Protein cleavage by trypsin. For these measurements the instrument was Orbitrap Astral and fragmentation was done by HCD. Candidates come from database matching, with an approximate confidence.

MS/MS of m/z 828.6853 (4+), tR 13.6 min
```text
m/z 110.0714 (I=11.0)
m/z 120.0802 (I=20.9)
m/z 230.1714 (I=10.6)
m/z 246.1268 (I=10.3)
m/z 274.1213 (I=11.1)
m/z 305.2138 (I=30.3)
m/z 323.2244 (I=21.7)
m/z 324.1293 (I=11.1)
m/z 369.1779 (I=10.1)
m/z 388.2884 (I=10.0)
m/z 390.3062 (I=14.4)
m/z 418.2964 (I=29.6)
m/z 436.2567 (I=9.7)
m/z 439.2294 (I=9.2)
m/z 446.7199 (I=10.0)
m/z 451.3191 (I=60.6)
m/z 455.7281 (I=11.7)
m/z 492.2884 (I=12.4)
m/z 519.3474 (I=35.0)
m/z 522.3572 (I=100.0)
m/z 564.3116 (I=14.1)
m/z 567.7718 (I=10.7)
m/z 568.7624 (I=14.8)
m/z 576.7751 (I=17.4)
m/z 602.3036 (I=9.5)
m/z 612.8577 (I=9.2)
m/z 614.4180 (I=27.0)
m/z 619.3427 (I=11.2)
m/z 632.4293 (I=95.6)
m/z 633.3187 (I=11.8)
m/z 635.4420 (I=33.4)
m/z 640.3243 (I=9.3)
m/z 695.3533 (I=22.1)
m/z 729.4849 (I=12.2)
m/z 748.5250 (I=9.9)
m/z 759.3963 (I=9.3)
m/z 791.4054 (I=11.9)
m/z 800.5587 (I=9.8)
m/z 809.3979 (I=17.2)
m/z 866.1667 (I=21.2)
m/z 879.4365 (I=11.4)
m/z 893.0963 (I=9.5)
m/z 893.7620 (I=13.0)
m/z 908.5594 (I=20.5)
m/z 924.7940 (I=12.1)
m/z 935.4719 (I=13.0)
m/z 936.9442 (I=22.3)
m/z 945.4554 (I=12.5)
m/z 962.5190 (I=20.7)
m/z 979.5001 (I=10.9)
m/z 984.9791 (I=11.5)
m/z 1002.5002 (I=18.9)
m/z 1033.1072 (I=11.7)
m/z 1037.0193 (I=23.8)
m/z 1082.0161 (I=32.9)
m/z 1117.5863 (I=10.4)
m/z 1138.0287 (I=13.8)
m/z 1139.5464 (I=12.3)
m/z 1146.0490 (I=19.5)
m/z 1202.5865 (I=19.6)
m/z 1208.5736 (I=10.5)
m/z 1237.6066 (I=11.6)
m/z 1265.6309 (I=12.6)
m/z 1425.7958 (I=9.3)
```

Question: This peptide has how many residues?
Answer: The peptide has 23 residues.

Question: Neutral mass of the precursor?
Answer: With 1.00728 as the proton mass, (m/z − 1.00728) × 4 = 3310.712 Da.

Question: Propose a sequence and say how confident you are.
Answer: [+304.2071]-MQMNTNQLTSIHADLC[+57.0215]QLC[+57.0215]LLAK[+304.2071] (99%)

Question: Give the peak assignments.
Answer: {"110.0714": "H immonium", "305.2138": "whole tag", "324.1293": "int(HAD)", "436.2567": "b1", "439.2294": "int(TSIH)", "451.3191": "y1", "522.3572": "y2", "564.3116": "b2", "635.4420": "y3", "695.3533": "b3", "748.5250": "y4", "809.3979": "b4", "879.4365": "b13-17^2", "908.5594": "y5", "936.9442": "b14-17^2", "945.4554": "b14^2", "1082.0161": "b16^2", "1146.0490": "b17^2", "1202.5865": "b18^2", "1265.6309": "b8"}